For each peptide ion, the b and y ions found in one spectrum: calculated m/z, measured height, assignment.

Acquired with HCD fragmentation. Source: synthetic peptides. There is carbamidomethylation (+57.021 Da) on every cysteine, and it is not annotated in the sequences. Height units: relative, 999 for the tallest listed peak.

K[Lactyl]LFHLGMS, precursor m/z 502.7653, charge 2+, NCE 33
106.050 247 y1
237.090 195 y2
299.671 133 b4^2
314.207 164 b2
356.213 130 b5^2
384.724 831 b6^2
461.276 95 b3
544.255 253 y5
598.335 645 b4
691.323 355 y6
711.419 166 b5
768.440 999 b6
804.407 135 y7
899.481 124 b7

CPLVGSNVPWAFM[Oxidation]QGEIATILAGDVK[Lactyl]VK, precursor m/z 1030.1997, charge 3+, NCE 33
147.113 426 y1
246.181 90 y2
446.297 585 y3
527.265 284 b5
545.366 510 y4
660.393 120 y5
717.414 999 y6
788.451 769 y7
901.535 706 y8
1014.619 235 y9
1115.667 355 y10
1186.704 473 y11
1299.788 268 y12
1485.852 95 y14

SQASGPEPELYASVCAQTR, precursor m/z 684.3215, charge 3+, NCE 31
175.119 999 y1
216.098 734 b2
287.135 74 b3
318.150 71 y5^2
367.684 87 y6^2
404.225 179 y3
446.719 78 y8^2
475.262 231 y4
635.293 876 y5
657.284 205 b7
697.840 132 y12^2
734.361 319 y6
754.337 25 b8
762.362 17 y13^2
810.888 57 y14^2
821.393 676 y7
883.379 187 b9
892.431 389 y8
918.433 6 y17^2
996.463 255 b10
1055.494 529 y9
1159.527 66 b11
1168.578 70 y10
1317.596 8 b13
1394.673 85 y12

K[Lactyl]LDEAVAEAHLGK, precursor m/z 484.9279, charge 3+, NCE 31
147.113 555 y1
159.113 17 y3^2
204.134 113 y2
227.642 32 y4^2
263.161 142 y5^2
314.207 325 b2
315.161 136 b5^2
317.218 143 y3
327.682 57 y6^2
364.695 33 b6^2
412.735 72 y8^2
448.253 200 y9^2
454.277 262 y4
500.253 63 b9^2
512.775 118 y10^2
525.314 434 y5
558.277 493 b4
568.783 13 b10^2
570.288 111 y11^2
625.325 35 b11^2
626.830 105 y12^2
629.314 681 b5
654.357 446 y6
725.394 999 y7
728.383 195 b6
824.462 279 y8
895.500 256 y9
999.499 87 b9
1024.542 8 y10

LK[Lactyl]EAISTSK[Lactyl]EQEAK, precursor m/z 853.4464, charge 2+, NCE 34
147.113 208 y1
314.207 622 b2
443.250 466 b3
475.251 119 y4
514.287 316 b4
604.294 194 y5
627.371 73 b5
804.410 70 y6
891.442 102 y7
992.490 240 y8
1079.521 999 y9
1192.606 261 y10
1263.643 297 y11
1392.685 472 y12

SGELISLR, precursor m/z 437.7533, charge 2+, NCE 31
145.061 617 b2
175.119 278 y1
244.663 45 y4^2
274.103 706 b3
288.203 101 y2
301.205 24 y5^2
365.727 7 y6^2
375.235 830 y3
387.187 173 b4
488.319 999 y4
500.271 32 b5
587.304 3 b6
601.403 767 y5
700.388 17 b7
730.446 216 y6
787.467 147 y7